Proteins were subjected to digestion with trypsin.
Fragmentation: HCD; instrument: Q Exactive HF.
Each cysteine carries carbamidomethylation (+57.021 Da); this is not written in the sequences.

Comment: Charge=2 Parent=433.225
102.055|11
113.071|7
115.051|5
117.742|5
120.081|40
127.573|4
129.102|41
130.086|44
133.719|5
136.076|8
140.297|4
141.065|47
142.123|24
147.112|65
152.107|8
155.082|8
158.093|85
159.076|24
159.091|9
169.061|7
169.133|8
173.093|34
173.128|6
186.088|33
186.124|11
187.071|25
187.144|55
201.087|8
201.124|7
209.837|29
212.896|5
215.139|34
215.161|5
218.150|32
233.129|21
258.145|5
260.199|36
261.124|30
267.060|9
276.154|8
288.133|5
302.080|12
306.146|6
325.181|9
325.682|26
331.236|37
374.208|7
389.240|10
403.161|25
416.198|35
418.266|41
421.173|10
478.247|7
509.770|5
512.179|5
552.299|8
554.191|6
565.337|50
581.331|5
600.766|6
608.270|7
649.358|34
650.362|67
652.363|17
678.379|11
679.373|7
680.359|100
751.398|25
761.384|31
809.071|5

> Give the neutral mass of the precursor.
With 1.00728 as the proton mass, (m/z − 1.00728) × 2 = 864.435 Da.

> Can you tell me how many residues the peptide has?
The peptide is 8 residues long.

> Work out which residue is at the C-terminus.
K, lysine.

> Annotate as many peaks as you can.
* 147.112 = y1
* 260.199 = y2
* 331.236 = y3
* 418.266 = y4
* 565.337 = y5
* 680.359 = y6
* 751.398 = y7
* 186.088 = b2
* 129.102 = y1-H2O
* 130.086 = y1-NH3
* 201.124 = y4-NH3^2+
* 169.061 = b2-NH3
* 158.093 = a2
* 288.133 = int. FSA-H2O
* 306.146 = int. FSA
* 421.173 = int. ADFS
* 120.081 = imm. F

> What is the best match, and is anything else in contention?
1) NADFSALK (prob. 0.99)